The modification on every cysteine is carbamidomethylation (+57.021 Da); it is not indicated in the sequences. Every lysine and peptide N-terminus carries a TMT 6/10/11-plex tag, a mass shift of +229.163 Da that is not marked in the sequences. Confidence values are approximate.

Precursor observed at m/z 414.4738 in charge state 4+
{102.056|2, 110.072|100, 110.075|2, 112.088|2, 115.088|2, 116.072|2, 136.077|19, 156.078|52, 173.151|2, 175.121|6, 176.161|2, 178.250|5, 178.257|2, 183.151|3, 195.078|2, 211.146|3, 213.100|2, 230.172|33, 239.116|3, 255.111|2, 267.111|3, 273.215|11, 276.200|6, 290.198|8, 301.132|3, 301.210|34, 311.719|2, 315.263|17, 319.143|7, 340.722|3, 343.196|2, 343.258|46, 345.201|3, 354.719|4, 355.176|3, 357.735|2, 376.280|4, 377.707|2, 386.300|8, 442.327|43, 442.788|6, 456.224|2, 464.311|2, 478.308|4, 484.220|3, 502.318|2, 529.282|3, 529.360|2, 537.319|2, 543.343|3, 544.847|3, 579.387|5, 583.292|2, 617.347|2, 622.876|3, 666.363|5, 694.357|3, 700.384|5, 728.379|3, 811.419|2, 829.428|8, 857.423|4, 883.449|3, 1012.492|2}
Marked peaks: 156.08 (y1) | 319.14 (y2) | 529.28 (y4) | 343.20 (y5^2) | 343.26 (b1) | 442.33 (b2) | 579.39 (b3) | 290.20 (b3^2) | 354.72 (b4^2) | 301.13 (y2-18) | 883.45 (y7-64) | 1012.49 (y8-64) | 315.26 (a1) | 183.15 (int(PL-28)) | 211.15 (int(PL)) | 239.12 (int(HE-28)) | 267.11 (int(HE)) | 102.06 (imm. E) | 110.07 (imm. H) | 112.09 (imm. R-17) | 136.08 (imm. Y) | 230.17 (whole tag)
Candidate: LVHEM[Oxidation]DRPLYH
Est. probability: 0.99
Modified residues: oxidation on M5 | Formula: C71[13C]4H116N19[15N]O20S | Error: +9.7 ppm | Intensity explained: 68% | Cleavages seen: 8 of 10 | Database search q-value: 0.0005 | Protein: UPF0182 protein DSY1630 (DSY1630, Q24X23) | Order not fixed by the main ion series: M5-D6, P8-L9

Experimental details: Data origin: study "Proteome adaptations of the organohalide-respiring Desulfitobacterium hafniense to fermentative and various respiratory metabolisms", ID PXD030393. This sample is of Desulfitobacterium hafniense DCB-2 origin. Experimental condition: strain: DCB-2; material: cells; extract: OFF-Gel peptide fraction; fraction: 08. For digestion, trypsin was used. Fragmentation was carried out by HCD, with Orbitrap Fusion Lumos as the instrument.